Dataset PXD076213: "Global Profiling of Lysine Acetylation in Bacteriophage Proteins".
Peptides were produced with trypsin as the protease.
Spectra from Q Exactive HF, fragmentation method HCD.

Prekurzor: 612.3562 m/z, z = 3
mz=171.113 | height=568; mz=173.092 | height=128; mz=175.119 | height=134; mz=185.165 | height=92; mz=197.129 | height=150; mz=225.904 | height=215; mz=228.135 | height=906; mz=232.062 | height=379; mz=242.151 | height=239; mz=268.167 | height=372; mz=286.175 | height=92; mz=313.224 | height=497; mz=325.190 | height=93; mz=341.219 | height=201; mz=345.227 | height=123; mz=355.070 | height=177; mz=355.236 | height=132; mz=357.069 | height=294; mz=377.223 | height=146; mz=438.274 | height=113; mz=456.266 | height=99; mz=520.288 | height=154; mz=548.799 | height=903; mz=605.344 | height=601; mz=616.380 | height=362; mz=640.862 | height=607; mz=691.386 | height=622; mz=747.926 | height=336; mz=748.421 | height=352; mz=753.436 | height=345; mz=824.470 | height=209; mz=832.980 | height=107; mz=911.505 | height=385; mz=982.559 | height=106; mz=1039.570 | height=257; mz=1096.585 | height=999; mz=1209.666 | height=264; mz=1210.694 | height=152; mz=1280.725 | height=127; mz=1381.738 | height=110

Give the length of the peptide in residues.
Residues: 20.

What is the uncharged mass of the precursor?
A neutral mass of 1834.047 Da follows from (m/z − 1.00728) × 3.

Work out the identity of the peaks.
mz,ion
175.119,y(1)+
345.227,y(3)+
616.380,y(6)+
753.436,y(7)+
377.223,y(7)++
824.470,y(8)+
911.505,y(9)+
982.559,y(10)+
1039.570,y(11)+
520.288,y(11)++
1096.585,y(12)+
548.799,y(12)++
1209.666,y(13)+
605.344,y(13)++
1280.725,y(14)+
640.862,y(14)++
1381.738,y(15)+
691.386,y(15)++
747.926,y(16)++
832.980,y(18)++
171.113,b(2)+
228.135,b(3)+
341.219,b(4)+
313.224,a(4)+
173.092,internal-TA
242.151,internal-AGI
268.167,internal-LTA-H2O
286.175,internal-LTA
355.236,internal-AGIL

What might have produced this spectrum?
VAGILTAIGGASAHSAIVAR
Match confidence: near certain, 99%
Not ruled out: -

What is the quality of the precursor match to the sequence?
The calculated value is m/z 612.3548, and the resulting error is +2.3 ppm.

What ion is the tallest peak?
That's y(12)+ at m/z 1096.585, in other words the last 12 residues (GGASAHSAIVAR), charge 1+.

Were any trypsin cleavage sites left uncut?
Zero.

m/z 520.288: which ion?
The identity of the m/z 520.288 peak is y(11)++: the last 11 residues (GASAHSAIVAR), charge 2+.